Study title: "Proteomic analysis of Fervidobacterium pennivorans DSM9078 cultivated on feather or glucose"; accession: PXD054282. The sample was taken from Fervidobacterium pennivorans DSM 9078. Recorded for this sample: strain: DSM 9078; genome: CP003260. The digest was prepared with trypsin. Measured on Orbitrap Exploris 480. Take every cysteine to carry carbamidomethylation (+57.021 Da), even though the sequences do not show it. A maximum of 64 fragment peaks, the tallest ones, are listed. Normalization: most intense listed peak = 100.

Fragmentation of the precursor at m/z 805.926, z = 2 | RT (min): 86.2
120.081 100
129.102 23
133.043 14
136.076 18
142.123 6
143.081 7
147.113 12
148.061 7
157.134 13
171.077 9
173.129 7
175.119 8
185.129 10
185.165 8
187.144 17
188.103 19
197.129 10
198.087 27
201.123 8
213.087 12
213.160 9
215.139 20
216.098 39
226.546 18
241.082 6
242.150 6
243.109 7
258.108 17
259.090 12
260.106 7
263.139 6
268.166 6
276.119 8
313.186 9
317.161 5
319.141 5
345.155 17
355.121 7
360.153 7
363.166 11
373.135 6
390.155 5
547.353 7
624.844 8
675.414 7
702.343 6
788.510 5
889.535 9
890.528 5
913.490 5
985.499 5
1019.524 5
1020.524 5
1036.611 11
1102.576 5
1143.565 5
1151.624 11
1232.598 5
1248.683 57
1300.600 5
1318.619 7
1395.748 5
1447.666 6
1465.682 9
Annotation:
ion	m/z
y1 +K	147.11
y8	889.54
y9 +F	1036.61
y10 +D	1151.62
y11 +P	1248.68
y11 2+	624.84
y12 +F	1395.75
b2 +NT	216.10
b3 +F	363.17
y1-H2O	129.10
b2-H2O	198.09
b3-H2O	345.16
a2	188.10
internal LV-CO	185.17
internal TL-CO	187.14
internal TL-H2O	197.13
internal PD	213.09
internal LV	213.16
internal TL	215.14
internal LQ	242.15
internal FPD	360.15
internal PDFTLQ	702.34
F immonium	120.08
Best candidate: NTFPDFTLQSTLVK, 99%
Chemical formula: C74H115N17O23; Bond coverage: 6 of 13; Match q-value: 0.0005; From protein: Uncharacterized protein (Ferpe_1697, H9UE11); Position in protein: 34-47; Taxon: Fervidobacterium pennivorans; Residues the ladder does not order: N1-T2, T7-V13